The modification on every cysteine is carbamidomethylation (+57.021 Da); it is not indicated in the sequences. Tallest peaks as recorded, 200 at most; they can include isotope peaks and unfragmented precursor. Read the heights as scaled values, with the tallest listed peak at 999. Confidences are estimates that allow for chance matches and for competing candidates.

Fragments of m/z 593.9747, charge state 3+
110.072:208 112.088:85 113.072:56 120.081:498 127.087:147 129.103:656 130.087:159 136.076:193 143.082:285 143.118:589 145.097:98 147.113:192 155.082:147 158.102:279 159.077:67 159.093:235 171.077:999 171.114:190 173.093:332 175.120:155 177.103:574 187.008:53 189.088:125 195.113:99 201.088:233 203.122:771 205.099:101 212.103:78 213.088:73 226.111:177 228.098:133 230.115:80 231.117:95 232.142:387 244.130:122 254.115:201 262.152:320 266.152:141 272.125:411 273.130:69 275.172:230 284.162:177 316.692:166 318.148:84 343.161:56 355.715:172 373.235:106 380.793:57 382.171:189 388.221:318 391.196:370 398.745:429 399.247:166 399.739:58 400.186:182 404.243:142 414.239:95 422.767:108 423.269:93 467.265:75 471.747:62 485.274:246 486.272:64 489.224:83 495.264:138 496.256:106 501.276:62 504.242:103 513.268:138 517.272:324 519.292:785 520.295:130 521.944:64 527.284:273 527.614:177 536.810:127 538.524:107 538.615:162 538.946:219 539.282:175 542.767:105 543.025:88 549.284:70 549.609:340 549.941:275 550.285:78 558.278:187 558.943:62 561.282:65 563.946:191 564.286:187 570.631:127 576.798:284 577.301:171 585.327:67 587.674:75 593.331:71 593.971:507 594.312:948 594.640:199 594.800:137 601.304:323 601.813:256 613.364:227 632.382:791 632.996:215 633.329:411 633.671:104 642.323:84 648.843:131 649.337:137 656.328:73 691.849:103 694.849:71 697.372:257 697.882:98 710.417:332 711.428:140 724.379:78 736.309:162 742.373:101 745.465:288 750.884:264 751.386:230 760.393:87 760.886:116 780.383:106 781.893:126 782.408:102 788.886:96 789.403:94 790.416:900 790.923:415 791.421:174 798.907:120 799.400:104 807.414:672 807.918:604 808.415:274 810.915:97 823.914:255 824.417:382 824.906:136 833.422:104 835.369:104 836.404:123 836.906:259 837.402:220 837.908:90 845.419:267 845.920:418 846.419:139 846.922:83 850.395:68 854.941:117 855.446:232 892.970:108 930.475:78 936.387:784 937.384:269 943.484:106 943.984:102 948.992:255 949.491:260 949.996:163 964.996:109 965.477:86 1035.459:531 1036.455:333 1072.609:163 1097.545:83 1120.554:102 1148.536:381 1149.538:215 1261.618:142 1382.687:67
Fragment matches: 175.120 = y1 +R; 262.152 = y2 +S; 391.196 = y3 +E; 519.292 = y4 +K; 632.382 = y5 +I; 316.692 = y5 2+; 745.465 = y6 +L; 373.235 = y6 2+; 422.767 = y7 2+ +V; 697.372 = y11 2+; 790.416 = y12 2+ +W; 527.284 = y12 3+; 854.941 = y13 2+ +E; 201.088 = b2 +AE; 936.387 = b7; 1035.459 = b8 +V; 1148.536 = b9 +L; 1261.618 = b10 +I; 501.276 = y4-H2O; 781.893 = y12-NH3 2+; 750.884 = b12-H2O 2+; 173.093 = a2; 1120.554 = a9; 593.971 = p 3+; 112.088 = imm R-NH3; 136.076 = imm Y; 159.093 = imm W; 423.269 = y7 2+ M+1; 520.295 = y4 M+1; 527.614 = y12 3+ M+1; 751.386 = b12-H2O 2+ M+1; 790.923 = y12 2+ M+1; 791.421 = y12 2+ M+2; 855.446 = y13 2+ M+1; 937.384 = b7 M+1; 1036.455 = b8 M+1; 1149.538 = b9 M+1
Peptide call: AEWYRDDVLIKESR
Confidence: 99%
Other contenders: n/a
Modifications: none; Chemical formula: C79H122N22O25; Theoretical neutral mass: 1778.8951 Da; Mass error: +4.0 ppm; Protein match: Myomesin-2 (MYOM2, A0A6J0SPQ0); Taxon: Pogona vitticeps; Stretches of unproven order: Y4-D7

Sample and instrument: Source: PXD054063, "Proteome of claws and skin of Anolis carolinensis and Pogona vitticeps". Species in the dataset: Anolis carolinensis and Pogona vitticeps. enzyme=trypsin. The mass spectrometer used was Orbitrap Exploris 480, with HCD as the fragmentation method.